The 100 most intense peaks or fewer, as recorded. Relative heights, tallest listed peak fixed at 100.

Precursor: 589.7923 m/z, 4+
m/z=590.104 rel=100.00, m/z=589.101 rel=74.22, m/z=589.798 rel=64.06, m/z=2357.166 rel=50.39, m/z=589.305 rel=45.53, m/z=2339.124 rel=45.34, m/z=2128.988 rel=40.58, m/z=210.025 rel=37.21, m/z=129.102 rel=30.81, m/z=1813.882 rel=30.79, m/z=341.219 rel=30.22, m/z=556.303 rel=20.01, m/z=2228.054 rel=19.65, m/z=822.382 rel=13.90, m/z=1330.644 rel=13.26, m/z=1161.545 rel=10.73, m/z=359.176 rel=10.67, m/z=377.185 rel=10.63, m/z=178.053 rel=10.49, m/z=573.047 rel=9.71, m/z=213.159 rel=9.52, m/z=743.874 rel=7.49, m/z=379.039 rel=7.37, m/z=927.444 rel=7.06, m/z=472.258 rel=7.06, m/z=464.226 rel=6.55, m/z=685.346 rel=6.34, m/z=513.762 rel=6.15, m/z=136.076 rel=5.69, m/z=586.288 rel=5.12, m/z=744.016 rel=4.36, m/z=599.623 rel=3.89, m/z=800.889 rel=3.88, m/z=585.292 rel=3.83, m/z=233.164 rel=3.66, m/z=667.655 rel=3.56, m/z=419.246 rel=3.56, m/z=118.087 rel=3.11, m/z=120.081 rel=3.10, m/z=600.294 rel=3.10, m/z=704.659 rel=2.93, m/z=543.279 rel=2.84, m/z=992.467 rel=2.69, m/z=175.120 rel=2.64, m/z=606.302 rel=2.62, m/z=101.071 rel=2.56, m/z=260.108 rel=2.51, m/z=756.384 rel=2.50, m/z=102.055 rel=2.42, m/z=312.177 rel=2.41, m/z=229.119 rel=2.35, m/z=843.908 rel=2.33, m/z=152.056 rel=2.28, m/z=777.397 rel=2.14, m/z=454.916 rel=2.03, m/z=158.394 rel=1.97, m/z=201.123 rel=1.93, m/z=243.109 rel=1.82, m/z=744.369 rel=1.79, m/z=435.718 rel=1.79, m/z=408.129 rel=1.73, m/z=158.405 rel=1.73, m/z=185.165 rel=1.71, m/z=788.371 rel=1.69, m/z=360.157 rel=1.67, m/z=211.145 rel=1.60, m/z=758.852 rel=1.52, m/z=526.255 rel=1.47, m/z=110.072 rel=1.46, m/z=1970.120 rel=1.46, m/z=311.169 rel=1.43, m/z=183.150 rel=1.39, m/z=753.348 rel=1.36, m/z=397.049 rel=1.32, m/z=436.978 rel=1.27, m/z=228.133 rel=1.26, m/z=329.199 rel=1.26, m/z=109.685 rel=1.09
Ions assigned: 102.055 E immonium | 110.072 H immonium | 175.120 y1 | 211.145 b2-NH3 | 229.119 y5^3+ | 243.109 internal-GNA | 419.246 y3 | 435.718 y7^2+ | 464.226 y8^2+ | 513.762 y9^2+ | 526.255 b5-NH3 | 543.279 b5 | 556.303 y4 | 585.292 prec-H2O^4+ | 589.798 prec^4+ | 685.346 y5 | 743.874 b14^2+ | 744.369 b14^2+ isotope | 756.384 y6 | 800.889 b15^2+ | 927.444 y8 | 1330.644 b12 | 1813.882 y16 | 2128.988 y19 | 2228.054 y20
Rank 1: KVEADC(+57.02)RATLGEVGNAEHMLR
Assignment confidence: 99%
Monoisotopic mass: 2355.1423 Da
Mass error: -1.0 ppm
Explained intensity: 30%
Bond coverage: 11 of 20
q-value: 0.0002
Protein: Large ribosomal subunit protein uL2 (rplB, P60424)
Protein positions: 183-203
Taxon: Escherichia coli
Stretches of unproven order: E3-D5, C6-E12, M19-L20

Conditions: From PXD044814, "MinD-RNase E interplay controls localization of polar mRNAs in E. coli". Material from Escherichia coli was analysed. Sample conditions: strain: chi1488 (minicell-producing); material: minicells (cell poles); extract: anti-GFP pull-down of MS2-GFP-bound RNA, on-bead tryptic digest. Digestion: trypsin. Which instrument? Q Exactive Plus. Processing: isotope clusters collapsed and converted to charge 1; other peaks left as measured.